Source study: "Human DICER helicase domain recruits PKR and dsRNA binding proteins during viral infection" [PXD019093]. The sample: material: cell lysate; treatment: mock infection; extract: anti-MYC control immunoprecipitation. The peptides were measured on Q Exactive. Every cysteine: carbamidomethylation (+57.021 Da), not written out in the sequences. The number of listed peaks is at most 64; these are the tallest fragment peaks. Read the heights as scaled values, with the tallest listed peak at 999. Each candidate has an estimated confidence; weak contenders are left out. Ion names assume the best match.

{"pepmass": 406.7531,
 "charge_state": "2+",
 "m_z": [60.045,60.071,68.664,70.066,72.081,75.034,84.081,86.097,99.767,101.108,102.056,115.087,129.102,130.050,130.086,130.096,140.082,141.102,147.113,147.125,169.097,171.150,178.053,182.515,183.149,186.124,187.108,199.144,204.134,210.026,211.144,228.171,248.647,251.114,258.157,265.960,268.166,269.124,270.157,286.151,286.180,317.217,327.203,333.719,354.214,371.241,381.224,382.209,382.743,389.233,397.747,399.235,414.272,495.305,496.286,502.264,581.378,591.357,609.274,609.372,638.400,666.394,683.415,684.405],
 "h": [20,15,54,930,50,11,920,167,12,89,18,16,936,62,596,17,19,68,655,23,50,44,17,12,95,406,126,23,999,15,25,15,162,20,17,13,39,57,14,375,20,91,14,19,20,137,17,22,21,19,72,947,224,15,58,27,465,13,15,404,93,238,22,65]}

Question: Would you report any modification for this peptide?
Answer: Yes, specifically acetylation on the N-terminus.

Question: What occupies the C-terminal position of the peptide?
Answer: Residue: lysine (K).

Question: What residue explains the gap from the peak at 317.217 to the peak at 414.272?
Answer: The observed gap, 97.055, agrees with the residue mass of proline (P), 97.053.

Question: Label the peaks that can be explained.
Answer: imm S = 60.05 | imm P = 70.07 | imm K-NH3 = 84.08 | imm L/I = 86.10 | imm K = 101.11 | a1 = 102.06 | y1-H2O = 129.10 | b1 = 130.05 | y1-NH3 = 130.09 | y1 = 147.11 | internal IP-CO = 183.15 | y2-H2O = 186.12 | y2-NH3 = 187.11 | y2 = 204.13 | internal IP = 211.14 | b4++ = 248.65 | a2 = 258.16 | internal PLG = 268.17 | b2-NH3 = 269.12 | b2 = 286.15 | y3 = 317.22 | y6-NH3++ = 333.72 | a3 = 371.24 | b3-H2O = 381.22 | b3-NH3 = 382.21 | prec-H2O++ = 397.75 | b3 = 399.24 | y4 = 414.27 | b4 = 496.29 | a5 = 581.38 | b5-H2O = 591.36 | b5 = 609.37 | a6 = 638.40 | b6 = 666.39

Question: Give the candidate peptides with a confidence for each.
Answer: {"(ac)-SRIPLGK": "firm, 99%"}

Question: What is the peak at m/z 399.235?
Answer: The identity of the m/z 399.235 peak is b3: the first 3 residues (SRI), charge 1+.

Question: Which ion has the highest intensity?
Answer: m/z: 204.134 | Ion: y2 | Description: the last 2 residues (GK), charge 1+

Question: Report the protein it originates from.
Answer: Uncharacterized protein NKAPD1 (NKAPD1, Q6ZUT1), residues 2 to 8.